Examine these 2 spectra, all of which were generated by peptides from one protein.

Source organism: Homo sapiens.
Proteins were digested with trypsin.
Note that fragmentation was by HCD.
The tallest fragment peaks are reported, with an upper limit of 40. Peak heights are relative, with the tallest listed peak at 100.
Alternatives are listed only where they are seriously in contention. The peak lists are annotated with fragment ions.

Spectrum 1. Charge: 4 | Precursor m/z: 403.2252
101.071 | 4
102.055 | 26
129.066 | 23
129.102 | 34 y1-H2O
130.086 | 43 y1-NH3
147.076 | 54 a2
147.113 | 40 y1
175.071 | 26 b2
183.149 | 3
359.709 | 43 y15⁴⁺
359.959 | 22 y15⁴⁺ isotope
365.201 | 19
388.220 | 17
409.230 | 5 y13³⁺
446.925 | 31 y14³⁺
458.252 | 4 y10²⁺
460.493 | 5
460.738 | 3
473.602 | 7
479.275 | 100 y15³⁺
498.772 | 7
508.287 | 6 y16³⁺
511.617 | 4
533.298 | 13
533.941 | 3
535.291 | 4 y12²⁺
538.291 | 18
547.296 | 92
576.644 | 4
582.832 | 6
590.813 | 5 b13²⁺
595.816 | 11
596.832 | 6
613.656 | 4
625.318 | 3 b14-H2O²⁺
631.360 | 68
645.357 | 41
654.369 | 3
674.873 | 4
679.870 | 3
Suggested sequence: SSPLRGPGASRGGSPVK (confident)

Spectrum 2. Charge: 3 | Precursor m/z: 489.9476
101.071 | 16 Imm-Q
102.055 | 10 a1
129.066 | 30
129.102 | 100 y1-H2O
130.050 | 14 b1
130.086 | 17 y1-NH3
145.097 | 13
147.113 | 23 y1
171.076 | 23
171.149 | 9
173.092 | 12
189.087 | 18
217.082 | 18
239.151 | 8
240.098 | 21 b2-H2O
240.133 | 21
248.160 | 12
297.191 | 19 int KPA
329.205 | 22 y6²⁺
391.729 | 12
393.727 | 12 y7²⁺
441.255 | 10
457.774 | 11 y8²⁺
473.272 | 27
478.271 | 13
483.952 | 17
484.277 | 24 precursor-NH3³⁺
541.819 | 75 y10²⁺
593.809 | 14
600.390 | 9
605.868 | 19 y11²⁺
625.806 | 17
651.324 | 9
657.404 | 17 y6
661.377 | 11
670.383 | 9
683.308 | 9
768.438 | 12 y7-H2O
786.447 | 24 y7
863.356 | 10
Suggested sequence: (+42.01)-SQKPAKEGPRLSK (confident)

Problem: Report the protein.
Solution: Myelin-associated oligodendrocyte basic protein (MOBP, Q13875).

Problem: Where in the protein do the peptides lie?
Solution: SQKPAKEGPRLSK (2-14), SSPLRGPGASRGGSPVK (162-178).

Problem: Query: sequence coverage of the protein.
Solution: The coverage comes to 30 of 183 residues, or 16%.